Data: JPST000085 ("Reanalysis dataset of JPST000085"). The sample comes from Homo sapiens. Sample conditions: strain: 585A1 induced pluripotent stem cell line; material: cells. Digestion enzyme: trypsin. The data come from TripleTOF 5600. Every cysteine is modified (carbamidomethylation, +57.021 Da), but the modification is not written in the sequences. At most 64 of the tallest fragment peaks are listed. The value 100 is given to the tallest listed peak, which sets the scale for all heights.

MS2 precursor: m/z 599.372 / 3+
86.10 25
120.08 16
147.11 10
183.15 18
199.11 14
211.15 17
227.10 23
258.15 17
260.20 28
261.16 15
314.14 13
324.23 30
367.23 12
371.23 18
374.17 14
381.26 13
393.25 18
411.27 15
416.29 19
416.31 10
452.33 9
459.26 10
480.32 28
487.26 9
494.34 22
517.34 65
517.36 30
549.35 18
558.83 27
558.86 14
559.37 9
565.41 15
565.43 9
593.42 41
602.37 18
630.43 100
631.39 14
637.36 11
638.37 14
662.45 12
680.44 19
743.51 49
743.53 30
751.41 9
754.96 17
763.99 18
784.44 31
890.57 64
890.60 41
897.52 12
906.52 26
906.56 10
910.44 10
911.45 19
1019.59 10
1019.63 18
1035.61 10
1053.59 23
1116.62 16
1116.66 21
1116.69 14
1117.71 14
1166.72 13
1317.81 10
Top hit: VGLPLLSPEFLLTGVLK - 99%
PTMs: none
Chemical formula: C87H146N18O22
Bond coverage: 10 of 16
Taxon: Homo sapiens
Neutral mass: 1795.094 Da
Explained peaks: 86.10 imm(L/I) | 120.08 imm(F) | 147.11 y1 | 183.15 int. LP-CO | 199.11 int. PE-CO | 211.15 int. LP | 227.10 int. PE | 258.15 int. TGV | 260.20 y2 | 314.14 int. SPE | 367.23 b4 | 374.17 int. PEF | 416.29 y4 | 480.32 b5 | 517.34 y5 | 558.83 y10++ | 630.43 y6 | 637.36 int. PLLSPE | 680.44 b7 | 743.51 y7 | 754.96 y14-H2O++ | 890.57 y8 | 906.52 b9 | 1035.61 b10-H2O | 1053.59 b10 | 1116.66 y10